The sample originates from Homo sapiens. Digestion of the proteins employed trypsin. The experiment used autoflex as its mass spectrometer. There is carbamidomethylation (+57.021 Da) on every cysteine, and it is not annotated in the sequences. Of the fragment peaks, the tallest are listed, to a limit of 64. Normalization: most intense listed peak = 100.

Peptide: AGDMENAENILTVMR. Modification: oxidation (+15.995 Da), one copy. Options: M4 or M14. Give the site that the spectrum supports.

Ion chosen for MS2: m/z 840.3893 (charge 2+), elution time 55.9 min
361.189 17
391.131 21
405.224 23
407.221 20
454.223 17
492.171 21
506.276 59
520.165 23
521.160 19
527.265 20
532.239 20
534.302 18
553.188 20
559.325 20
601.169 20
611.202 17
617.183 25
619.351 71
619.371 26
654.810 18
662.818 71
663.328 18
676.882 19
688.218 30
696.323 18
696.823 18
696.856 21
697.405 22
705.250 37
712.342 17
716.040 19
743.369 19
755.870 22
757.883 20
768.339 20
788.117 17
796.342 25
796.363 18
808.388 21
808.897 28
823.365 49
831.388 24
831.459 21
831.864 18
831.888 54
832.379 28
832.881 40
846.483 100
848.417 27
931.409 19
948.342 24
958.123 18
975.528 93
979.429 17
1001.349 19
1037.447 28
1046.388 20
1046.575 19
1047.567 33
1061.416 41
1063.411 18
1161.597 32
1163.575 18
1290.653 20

The site is M4: AGDM[+15.9949]ENAENILTVMR. M4, not M14, is consistent with y5 at 619.351, y7 at 846.483 and y8 at 975.528.

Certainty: 99%
Assignments:
- 846.483: y7
- 975.528: y8
- 619.351: y5
- 506.276: y4
- 831.888: prec-17^2
- 1061.416: b10
- 705.250: b7
- 688.218: b7-17
- 808.897: prec-64^2 13C
- 617.183: b6-17
- 831.388: prec-18^2
- 948.342: b9
- 520.165: b5
- 405.224: y3
- 808.388: prec-64^2
- 492.171: a5
- 391.131: b4
- 1046.575: y9
- 796.363: y14-17^2